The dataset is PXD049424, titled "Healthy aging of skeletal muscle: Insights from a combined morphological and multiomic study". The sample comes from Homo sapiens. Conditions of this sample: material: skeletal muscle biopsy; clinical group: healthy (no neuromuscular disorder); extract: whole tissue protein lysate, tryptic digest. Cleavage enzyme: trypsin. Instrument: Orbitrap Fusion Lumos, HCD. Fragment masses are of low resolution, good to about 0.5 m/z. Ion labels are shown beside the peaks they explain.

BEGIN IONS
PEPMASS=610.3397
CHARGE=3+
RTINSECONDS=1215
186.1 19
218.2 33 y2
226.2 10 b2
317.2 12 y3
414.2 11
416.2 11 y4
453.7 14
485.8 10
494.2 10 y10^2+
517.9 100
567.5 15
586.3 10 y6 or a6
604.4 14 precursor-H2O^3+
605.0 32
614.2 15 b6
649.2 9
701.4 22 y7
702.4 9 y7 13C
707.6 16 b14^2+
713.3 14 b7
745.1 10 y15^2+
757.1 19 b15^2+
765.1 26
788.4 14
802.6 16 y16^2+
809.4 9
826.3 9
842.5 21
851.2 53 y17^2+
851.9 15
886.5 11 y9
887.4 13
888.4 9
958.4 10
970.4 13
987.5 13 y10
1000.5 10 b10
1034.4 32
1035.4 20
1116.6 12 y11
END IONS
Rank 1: KPDSVSVETGKDAVVVAK
Certainty: very strong, 99%
Modifications: none
Molecular formula: C79H137N21O28
Precursor error: +1.7 ppm
Share of listed intensity explained: 44%
Cleavages seen: 12 of 17
Protein match: Myosin-binding protein C, fast-type (MYBPC2, Q14324)
Species: Homo sapiens
Measured neutral mass: 1827.997 Da
Residues the ladder does not order: S4-S6, D12-V14, A17-K18